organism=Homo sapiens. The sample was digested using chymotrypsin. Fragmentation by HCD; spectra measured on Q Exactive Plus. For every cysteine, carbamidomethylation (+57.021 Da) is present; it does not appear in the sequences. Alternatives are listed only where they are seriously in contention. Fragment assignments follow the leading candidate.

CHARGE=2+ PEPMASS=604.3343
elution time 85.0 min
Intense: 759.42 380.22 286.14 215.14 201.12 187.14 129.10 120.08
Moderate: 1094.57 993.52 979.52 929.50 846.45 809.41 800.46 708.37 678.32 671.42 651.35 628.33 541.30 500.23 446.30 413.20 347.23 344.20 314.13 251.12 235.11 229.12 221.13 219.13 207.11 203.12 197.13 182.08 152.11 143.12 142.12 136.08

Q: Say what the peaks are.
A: y2 219.13, y3 347.23, y4 446.30, y7 759.42, y7++ 380.22, y8 846.45, y9 993.52, y10 1094.57, b2 215.14, y2-H2O 201.12, b2-H2O 197.13, b3-H2O 344.20, a2 187.14, internal FS-CO 207.11, internal EV 229.12, internal FS 235.11, internal PSE 314.13, internal PSEV 413.20, internal PSEVK 541.30, internal PSEVKS 628.33, immonium F 120.08

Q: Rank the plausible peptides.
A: LTFSPSEVKSL - confident, 99%

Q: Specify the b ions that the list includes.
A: b2.

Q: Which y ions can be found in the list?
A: y2, y3, y4, y7, y8, y9 and y10.